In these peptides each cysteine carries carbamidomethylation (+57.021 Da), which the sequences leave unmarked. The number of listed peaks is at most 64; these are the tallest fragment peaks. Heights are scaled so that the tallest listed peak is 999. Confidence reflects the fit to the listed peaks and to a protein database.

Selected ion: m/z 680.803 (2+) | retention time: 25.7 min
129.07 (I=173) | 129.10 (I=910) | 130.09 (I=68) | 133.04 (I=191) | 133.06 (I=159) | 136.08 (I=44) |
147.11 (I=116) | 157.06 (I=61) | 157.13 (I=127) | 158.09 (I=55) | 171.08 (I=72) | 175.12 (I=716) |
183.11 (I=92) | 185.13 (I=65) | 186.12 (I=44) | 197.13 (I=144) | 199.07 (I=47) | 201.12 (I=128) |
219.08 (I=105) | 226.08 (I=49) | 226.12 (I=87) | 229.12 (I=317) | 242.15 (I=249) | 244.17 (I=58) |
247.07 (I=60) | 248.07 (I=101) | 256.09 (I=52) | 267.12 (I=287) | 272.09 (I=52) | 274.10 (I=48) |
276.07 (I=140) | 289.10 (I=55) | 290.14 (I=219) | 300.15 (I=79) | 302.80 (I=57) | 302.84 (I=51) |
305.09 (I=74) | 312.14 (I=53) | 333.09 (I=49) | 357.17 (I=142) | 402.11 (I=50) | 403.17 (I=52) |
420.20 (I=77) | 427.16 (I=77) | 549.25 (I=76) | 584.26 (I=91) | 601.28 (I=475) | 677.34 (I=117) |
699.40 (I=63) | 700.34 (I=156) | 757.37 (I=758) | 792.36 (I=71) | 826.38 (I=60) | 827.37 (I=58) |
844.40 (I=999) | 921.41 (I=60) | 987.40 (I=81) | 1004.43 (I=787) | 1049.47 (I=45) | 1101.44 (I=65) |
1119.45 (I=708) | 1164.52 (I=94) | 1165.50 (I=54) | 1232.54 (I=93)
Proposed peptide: no reliable match

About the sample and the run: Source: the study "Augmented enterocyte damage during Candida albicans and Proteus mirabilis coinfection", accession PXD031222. Species in the dataset: Candida albicans and Proteus mirabilis HI4320. Recorded for this sample: strain: HI4320; medium: KBM cell culture medium; treatment: none (unconditioned medium); time: 5 h. Protease used: trypsin. Measured on Q Exactive HF.